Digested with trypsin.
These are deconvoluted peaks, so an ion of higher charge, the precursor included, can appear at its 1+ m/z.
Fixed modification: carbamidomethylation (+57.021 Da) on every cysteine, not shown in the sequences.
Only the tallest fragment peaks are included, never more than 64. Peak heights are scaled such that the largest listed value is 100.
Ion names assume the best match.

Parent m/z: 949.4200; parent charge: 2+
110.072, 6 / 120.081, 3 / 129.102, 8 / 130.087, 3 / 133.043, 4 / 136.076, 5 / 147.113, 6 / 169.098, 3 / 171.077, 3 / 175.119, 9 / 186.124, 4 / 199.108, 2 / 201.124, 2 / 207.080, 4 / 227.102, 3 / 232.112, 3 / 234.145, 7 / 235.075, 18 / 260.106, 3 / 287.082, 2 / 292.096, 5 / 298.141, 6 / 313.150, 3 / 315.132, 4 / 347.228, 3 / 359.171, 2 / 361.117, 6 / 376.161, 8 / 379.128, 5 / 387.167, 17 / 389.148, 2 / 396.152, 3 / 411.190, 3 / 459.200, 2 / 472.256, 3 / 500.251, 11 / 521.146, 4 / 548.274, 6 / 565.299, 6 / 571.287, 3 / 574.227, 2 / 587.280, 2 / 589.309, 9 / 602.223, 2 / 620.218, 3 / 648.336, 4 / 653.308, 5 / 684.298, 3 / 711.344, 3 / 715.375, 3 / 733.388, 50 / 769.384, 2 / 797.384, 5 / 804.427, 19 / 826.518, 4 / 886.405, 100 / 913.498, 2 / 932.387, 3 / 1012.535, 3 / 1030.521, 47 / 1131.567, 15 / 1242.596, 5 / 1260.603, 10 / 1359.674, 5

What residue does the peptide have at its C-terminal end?
It is lysine (K).

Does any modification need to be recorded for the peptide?
Yes. On the peptide: oxidation on M1 and dioxidation on W14.

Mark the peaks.
147.113 is y1, 234.145 is y2, 347.228 is y3, 565.299 is y4, 733.388 is y6, 804.427 is y7, 1030.521 is y9, 1131.567 is y10, 1260.603 is y11, 1359.674 is y12, 235.075 is b2, 292.096 is b3, 379.128 is b4, 129.102 is y1-H2O, 130.087 is y1-NH3, 548.274 is y4-NH3, 715.375 is y6-H2O, 1242.596 is y11-H2O, 171.077 is b2-CH4SO, 315.132 is b4-CH4SO, 361.117 is b4-H2O, 521.146 is b5-H2O, 574.227 is b6-CH4SO, 620.218 is b6-H2O, 207.080 is a2, 169.098 is internal AP, 199.108 is internal TP, 201.124 is internal LS, 227.102 is internal PE, 232.112 is internal CV-CO, 260.106 is internal CV, 298.141 is internal PEA, 387.167 is internal PAW[+31.9898], 389.148 is internal CVE, 500.251 is internal PAW[+31.9898]L, 587.280 is internal PAW[+31.9898]LS, 684.298 is internal PEAPAW[+31.9898], 133.043 is Imm-C(cam)

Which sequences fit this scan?
  M[+15.9949]SGSCVETPEAPAW[+31.9898]LSK [90%]

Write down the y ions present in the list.
y1, y2, y3, y4, y6, y7, y9, y10, y11 and y12.

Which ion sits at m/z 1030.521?
m/z 1030.521 is y9: the last 9 residues (PEAPAWLSK), charge 1+.

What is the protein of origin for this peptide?
SFRICE_008020 (LOC118269726, A0A2H1VTQ6, Spodoptera frugiperda), residues 9 to 25; number of other genes with the same peptide: 1.